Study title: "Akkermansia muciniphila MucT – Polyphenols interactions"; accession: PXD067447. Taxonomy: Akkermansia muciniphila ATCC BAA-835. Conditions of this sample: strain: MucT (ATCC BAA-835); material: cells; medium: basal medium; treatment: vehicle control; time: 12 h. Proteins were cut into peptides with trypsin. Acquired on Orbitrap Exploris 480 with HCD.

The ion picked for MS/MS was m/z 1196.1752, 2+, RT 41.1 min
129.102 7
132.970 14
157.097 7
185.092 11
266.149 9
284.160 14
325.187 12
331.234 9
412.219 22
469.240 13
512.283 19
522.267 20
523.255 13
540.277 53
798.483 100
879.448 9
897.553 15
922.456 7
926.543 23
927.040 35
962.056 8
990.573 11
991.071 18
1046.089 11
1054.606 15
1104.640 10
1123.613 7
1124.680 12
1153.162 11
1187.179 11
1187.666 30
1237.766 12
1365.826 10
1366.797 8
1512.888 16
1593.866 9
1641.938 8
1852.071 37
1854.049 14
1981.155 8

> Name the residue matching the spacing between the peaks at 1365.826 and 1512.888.
Peak-to-peak difference 147.062; matches phenylalanine (F), residue mass 147.068.

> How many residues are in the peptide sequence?
It contains 22 residues.

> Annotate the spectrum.
331.234: y3+ +ALK | 798.483: y7+ | 897.553: y8+ +V | 1124.680: y10+ +NL | 1237.766: y11+ +L | 1365.826: y12+ +Q | 1512.888: y13+ +F | 1641.938: y14+ +E | 1852.071: y16+ +PL | 926.543: y16++ | 962.056: y17++ +A | 990.573: y18++ +G | 1054.606: y19++ +Q | 185.092: b2+ +SP | 284.160: b3+ +V | 412.219: b4+ +Q | 469.240: b5+ +G | 540.277: b6+ +A | 879.448: b9+ +PLE | 1593.866: b15+ | 129.102: y1-H2O+ | 1046.089: y19-NH3++ | 266.149: b3-H2O+ | 522.267: b6-H2O+ | 523.255: b6-NH3+ | 157.097: a2+ | 512.283: a6+ | 1187.179: precursor-H2O++ | 1187.666: precursor-NH3++ | 325.187: int. PVQ | 927.040: y16++ isotope | 991.071: y18++ isotope

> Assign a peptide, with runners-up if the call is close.
* SPVQGAPLEFQLNLVPVRDALK (0.99)

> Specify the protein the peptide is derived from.
Uncharacterized protein (Amuc_0513, B2UNY1), residues 663 to 684.

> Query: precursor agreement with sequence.
The error is +1.5 ppm, given a calculated m/z of 1196.1734.

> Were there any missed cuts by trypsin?
The enzyme failed to cut after R18, giving a count of 1.

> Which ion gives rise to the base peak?
Assignment for m/z 798.483: y7+, i.e. the last 7 residues (PVRDALK), charge 1+.